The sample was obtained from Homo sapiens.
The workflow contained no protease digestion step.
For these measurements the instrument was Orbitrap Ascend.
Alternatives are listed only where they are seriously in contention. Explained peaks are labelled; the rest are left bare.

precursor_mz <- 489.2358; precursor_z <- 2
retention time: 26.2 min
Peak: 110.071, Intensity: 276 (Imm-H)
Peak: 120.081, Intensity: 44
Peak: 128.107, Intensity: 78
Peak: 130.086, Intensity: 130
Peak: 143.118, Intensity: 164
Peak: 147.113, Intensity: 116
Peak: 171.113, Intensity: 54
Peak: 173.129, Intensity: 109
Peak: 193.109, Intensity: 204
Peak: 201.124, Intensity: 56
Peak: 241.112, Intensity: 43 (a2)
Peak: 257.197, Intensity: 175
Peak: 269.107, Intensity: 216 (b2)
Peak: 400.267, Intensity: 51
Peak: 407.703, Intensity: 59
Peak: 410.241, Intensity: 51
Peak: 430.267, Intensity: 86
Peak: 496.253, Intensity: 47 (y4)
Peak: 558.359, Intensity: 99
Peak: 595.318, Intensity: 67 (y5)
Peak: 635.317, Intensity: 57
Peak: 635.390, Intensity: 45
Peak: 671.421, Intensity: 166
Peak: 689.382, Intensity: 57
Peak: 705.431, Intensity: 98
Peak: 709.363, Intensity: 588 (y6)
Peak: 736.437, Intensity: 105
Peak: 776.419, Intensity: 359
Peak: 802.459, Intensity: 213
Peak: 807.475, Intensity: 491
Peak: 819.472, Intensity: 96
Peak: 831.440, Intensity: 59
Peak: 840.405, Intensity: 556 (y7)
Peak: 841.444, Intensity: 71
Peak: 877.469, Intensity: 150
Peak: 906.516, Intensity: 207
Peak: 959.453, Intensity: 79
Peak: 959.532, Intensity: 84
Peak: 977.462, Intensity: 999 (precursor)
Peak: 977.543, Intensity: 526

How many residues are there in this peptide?
A total of 8 residues.

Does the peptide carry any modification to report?
No reportable modification.

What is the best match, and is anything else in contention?
#1 HMNVGRTY - 99%

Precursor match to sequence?
theoretical_mz=489.2347; error=+2.2 ppm.

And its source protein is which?
Protein O-mannosyl-transferase TMTC3 (TMTC3, Q6ZXV5), residues 483 to 490.

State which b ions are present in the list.
b2.